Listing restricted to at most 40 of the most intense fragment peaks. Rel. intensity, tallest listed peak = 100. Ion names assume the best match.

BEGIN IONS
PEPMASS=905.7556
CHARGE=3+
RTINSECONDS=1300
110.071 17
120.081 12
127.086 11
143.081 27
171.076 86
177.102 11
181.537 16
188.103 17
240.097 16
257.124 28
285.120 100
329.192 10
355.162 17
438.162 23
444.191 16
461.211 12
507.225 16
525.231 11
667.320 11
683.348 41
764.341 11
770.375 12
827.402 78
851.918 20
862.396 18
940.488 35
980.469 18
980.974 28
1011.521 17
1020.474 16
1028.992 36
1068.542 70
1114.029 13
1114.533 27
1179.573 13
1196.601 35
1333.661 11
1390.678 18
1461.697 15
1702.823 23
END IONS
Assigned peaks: 110.071 [imm(H)] | 120.081 [imm(F)] | 143.081 [internal-AA] | 171.076 [internal-P(+15.99)G] | 177.102 [a2] | 257.124 [internal-QGA] | 285.120 [internal-P(+15.99)GN] | 329.192 [y3] | 355.162 [internal-PP(+15.99)GS] | 525.231 [internal-P(+15.99)GPP(+15.99)GS] | 683.348 [y7] | 770.375 [y8] | 827.402 [y9] | 851.918 [y19++] | 940.488 [y10] | 980.469 [y22++] | 980.974 [y22++ iso1] | 1011.521 [y11] | 1020.474 [y23-NH3++] | 1028.992 [y23++] | 1068.542 [y12] | 1114.029 [y25++] | 1114.533 [y25++ iso1] | 1179.573 [y13-NH3] | 1196.601 [y13] | 1333.661 [y14] | 1390.678 [y15] | 1702.823 [y19]
Call: GFP(+15.99)GNP(+15.99)GPP(+15.99)GSP(+15.99)GAAGHQGAIGSP(+15.99)GP(+15.99)AGPR (65%)

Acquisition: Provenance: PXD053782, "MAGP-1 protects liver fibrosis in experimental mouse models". Organism: Mus musculus. Conditions of this sample: material: liver extracellular matrix scaffold; genotype: wild type (Mfap2+/+ littermate); treatment: carbon tetrachloride (CCl4) injection; time: 8 weeks of CCl4; extract: decellularized insoluble matrix, in-solution digest. The enzyme used for digestion was trypsin. Acquisition details: instrument LTQ Orbitrap Elite, fragmentation HCD.